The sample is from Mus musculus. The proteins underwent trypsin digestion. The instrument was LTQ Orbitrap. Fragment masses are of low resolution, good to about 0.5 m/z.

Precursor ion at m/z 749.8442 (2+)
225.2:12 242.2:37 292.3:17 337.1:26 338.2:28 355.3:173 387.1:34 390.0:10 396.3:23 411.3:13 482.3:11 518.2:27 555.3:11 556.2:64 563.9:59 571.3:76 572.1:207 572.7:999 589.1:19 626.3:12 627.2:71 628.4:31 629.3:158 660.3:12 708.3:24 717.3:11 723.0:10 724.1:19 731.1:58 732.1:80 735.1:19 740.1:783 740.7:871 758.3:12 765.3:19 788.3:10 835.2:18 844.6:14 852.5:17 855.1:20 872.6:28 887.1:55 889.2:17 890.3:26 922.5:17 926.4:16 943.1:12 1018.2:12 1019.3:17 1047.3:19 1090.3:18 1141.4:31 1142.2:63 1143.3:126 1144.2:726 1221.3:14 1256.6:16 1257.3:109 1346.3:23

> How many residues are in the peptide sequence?
Residue count: 12.

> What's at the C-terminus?
Lysine, i.e. K.

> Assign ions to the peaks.
572.7 → y9(2+)
740.7 → precursor-H2O(2+)
1144.2 → y9
355.3 → b3
629.3 → y10(2+)
1257.3 → y10
627.2 → y5
556.2 → y4
563.9 → y9-H2O(2+)
242.2 → b2
338.2 → b3-NH3
337.1 → b3-H2O
396.3 → y3
1346.3 → b11

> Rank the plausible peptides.
QLLPC(+57.02)EMAC(+57.02)NEK(+6.02) [0.99]

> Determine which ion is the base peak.
For m/z 572.7, the assignment is y9(2+): the last 9 residues (PCEMACNEK), charge 2+.